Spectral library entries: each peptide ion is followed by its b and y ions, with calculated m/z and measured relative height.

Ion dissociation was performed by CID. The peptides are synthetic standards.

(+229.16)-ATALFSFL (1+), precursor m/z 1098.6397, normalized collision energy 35
402.255  9 [b2]
473.292  60 [b3]
586.376  100 [b4]
733.445  71 [b5]
820.477  56 [b6]
967.545  12 [b7]

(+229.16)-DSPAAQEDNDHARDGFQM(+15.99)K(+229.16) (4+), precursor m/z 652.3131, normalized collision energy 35
345.197  7 [b1]
376.276  21 [y1]
432.229  14 [b2]
445.566  36 [y9³⁺]
483.908  7 [y10³⁺]
523.311  29 [y2]
546.255  7 [b13³⁺]
560.265  50 [y12³⁺]
563.797  21 [y7²⁺]
584.598  36 [b14³⁺]
599.316  50 [y8²⁺]
600.319  100 [b4]
603.279  36 [y13³⁺]
645.965  21 [y14³⁺]
667.845  50 [y9²⁺]
669.644  21 [y15³⁺]
671.356  50 [b5]
693.323  7 [y16³⁺]
695.314  57 [b17³⁺]
705.310  21 [b11²⁺]
725.359  36 [y10²⁺]
744.326  21 [b18³⁺]
754.685  14 [y18³⁺]
782.380  36 [y11²⁺]
799.415  29 [b6]
839.894  21 [y12²⁺]
855.460  14 [y5]
904.904  57 [b15²⁺]
928.457  29 [b7]
970.487  7 [y6]
1043.484  21 [b8]
1272.554  7 [b10]

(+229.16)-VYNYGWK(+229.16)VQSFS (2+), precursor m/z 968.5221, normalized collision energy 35
329.239  15 [b1]
492.302  13 [b2]
567.277  1 [y5]
584.322  2 [y8²⁺]
606.345  21 [b3]
685.387  43 [b7²⁺]
734.921  52 [b8²⁺]
769.408  20 [b4]
798.951  100 [b9²⁺]
804.406  4 [y11²⁺]
826.430  13 [b5]
842.467  88 [b10²⁺]
916.001  72 [b11²⁺]
924.535  35 [y6]
1012.509  12 [b6]
1110.615  9 [y7]
1167.636  33 [y8]
1330.699  16 [y9]
1369.767  9 [b7]
1444.742  16 [y10]
1468.835  11 [b8]
1607.806  35 [y11]

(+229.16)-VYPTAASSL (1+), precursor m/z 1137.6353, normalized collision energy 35
329.239  12 [b1]
448.240  1 [y5]
492.302  85 [b2]
589.355  5 [b3]
646.341  31 [y7]
690.402  33 [b4]
761.440  78 [b5]
809.404  66 [y8]
832.477  100 [b6]
919.509  78 [b7]
1006.541  65 [b8]

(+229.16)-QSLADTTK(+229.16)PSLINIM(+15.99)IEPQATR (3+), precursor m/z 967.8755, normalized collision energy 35
558.345  1 [b3]
572.315  6 [y5]
652.385  2 [b8²⁺]
701.358  2 [y6]
744.409  7 [b5]
800.969  5 [b11²⁺]
857.511  5 [b12²⁺]
914.533  3 [b13²⁺]
946.504  100 [b7]
1044.592  2 [b15²⁺]
1079.609  8 [y17²⁺]
1101.134  1 [b16²⁺]
1165.656  6 [b17²⁺]
1172.641  1 [y19²⁺]
1188.604  2 [y10]
1272.699  2 [y21²⁺]
1303.762  1 [b8]
1364.254  1 [b21²⁺]
1598.857  3 [y14]

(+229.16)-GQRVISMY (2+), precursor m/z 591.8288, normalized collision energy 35
182.081  6 [y1]
287.192  4 [b1]
313.122  10 [y2]
335.714  6 [b4²⁺]
384.707  1 [y6²⁺]
392.256  12 [b5²⁺]
400.154  4 [y3]
415.250  5 [b2]
435.772  31 [b6²⁺]
501.292  100 [b7²⁺]
513.238  3 [y4]
571.351  10 [b3]
670.420  5 [b4]
768.407  4 [y6]
783.504  10 [b5]
870.536  8 [b6]
896.466  3 [y7]
1001.576  6 [b7]

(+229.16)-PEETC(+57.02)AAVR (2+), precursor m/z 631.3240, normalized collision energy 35
274.187  10 [y2]
288.650  8 [y5²⁺]
327.223  4 [b1]
339.174  4 [y6²⁺]
345.224  18 [y3]
416.262  20 [y4]
456.266  53 [b2]
468.216  8 [y8²⁺]
576.292  55 [y5]
585.308  100 [b3]
677.340  67 [y6]
686.356  20 [b4]
806.383  57 [y7]
846.386  22 [b5]
917.424  41 [b6]
935.425  14 [y8]
988.461  78 [b7]
1087.529  82 [b8]

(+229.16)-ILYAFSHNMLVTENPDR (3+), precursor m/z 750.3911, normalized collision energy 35
315.646  1 [y5²⁺]
343.254  3 [b1]
387.199  6 [y3]
456.338  4 [b2]
472.246  1 [y8²⁺]
501.242  17 [y4]
531.303  15 [b7²⁺]
588.324  68 [b8²⁺]
594.788  1 [y10²⁺]
619.402  6 [b3]
630.284  11 [y5]
653.844  100 [b9²⁺]
663.317  6 [y11²⁺]
690.439  13 [b4]
706.833  4 [y12²⁺]
710.386  42 [b10²⁺]
731.332  48 [y6]
759.921  8 [b11²⁺]
780.367  4 [y13²⁺]
810.445  3 [b12²⁺]
815.886  3 [y14²⁺]
830.400  46 [y7]
837.507  13 [b5]
874.966  5 [b13²⁺]
897.417  2 [y15²⁺]
924.539  26 [b6]
931.987  11 [b14²⁺]
943.484  30 [y8]
953.959  3 [y16²⁺]
980.514  3 [b15²⁺]
1038.027  10 [b16²⁺]
1061.598  3 [b7]
1074.525  19 [y9]
1188.568  18 [y10]
1325.627  2 [y11]
1518.834  1 [b11]

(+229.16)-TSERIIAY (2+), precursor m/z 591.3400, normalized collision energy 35
182.081  9 [y1]
253.118  13 [y2]
331.218  10 [b1]
352.200  54 [b4²⁺]
366.202  2 [y3]
408.742  25 [b5²⁺]
418.250  9 [b2]
426.235  1 [y7²⁺]
465.285  58 [b6²⁺]
479.286  7 [y4]
500.803  100 [b7²⁺]
547.292  40 [b3]
635.388  29 [y5]
703.394  4 [b4]
764.430  6 [y6]
816.478  2 [b5]
851.462  21 [y7]
929.562  6 [b6]
1000.599  5 [b7]

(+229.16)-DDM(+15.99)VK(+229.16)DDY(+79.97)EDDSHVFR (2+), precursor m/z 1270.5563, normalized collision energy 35
421.256  2 [y3]
460.224  24 [b2]
558.315  7 [y4]
607.260  5 [b3]
645.347  100 [y5]
706.328  6 [b4]
760.374  72 [y6]
768.838  1 [b8²⁺]
875.401  13 [y7]
890.873  4 [b10²⁺]
917.896  2 [y12²⁺]
948.387  5 [b11²⁺]
991.903  15 [b12²⁺]
1004.443  6 [y8]
1040.948  18 [y14²⁺]
1063.586  14 [b5]
1098.461  60 [y15²⁺]
1109.966  5 [b14²⁺]
1178.613  77 [b6]
1183.500  10 [b15²⁺]
1247.473  56 [y9]
1293.640  41 [b7]
1362.500  69 [y10]
1477.527  10 [y11]
1665.712  8 [b9]
1780.739  34 [b10]
1834.785  3 [y12]
1895.766  37 [b11]
1982.798  6 [b12]

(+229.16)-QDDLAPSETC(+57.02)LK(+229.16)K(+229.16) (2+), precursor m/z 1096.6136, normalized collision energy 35
358.229  5 [b1]
376.276  4 [y1]
473.256  24 [b2]
588.283  86 [b3]
701.367  39 [b4]
710.915  21 [y8²⁺]
733.534  10 [y2]
746.434  8 [y9²⁺]
772.404  61 [b5]
802.976  32 [y10²⁺]
846.618  5 [y3]
860.489  27 [y11²⁺]
869.457  2 [b6]
908.979  13 [b12²⁺]
918.003  7 [y12²⁺]
956.489  1 [b7]
1006.648  7 [y4]
1085.531  4 [b8]
1107.696  15 [y5]
1186.579  3 [b9]
1236.739  4 [y6]
1323.771  6 [y7]
1346.610  2 [b10]
1420.823  100 [y8]
1459.694  3 [b11]
1491.860  21 [y9]
1604.945  43 [y10]
1719.972  17 [y11]
1816.952  5 [b12]
1834.998  6 [y12]

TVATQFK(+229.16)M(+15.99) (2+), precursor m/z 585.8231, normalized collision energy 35
166.053  6 [y1]
201.123  8 [b2]
272.160  6 [b3]
373.208  9 [b4]
399.723  9 [y4²⁺]
450.247  36 [y5²⁺]
485.765  89 [y6²⁺]
501.267  18 [b5]
503.300  100 [b7²⁺]
523.311  39 [y2]
535.299  14 [y7²⁺]
648.335  11 [b6]
670.380  52 [y3]
798.438  30 [y4]
899.486  12 [y5]
970.523  13 [y6]
1005.593  24 [b7]

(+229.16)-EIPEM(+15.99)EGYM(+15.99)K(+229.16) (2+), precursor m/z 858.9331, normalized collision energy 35
359.213  60 [b1]
472.297  100 [b2]
679.830  20 [y9²⁺]
698.392  20 [b4]
743.396  20 [y4]
1245.569  80 [y8]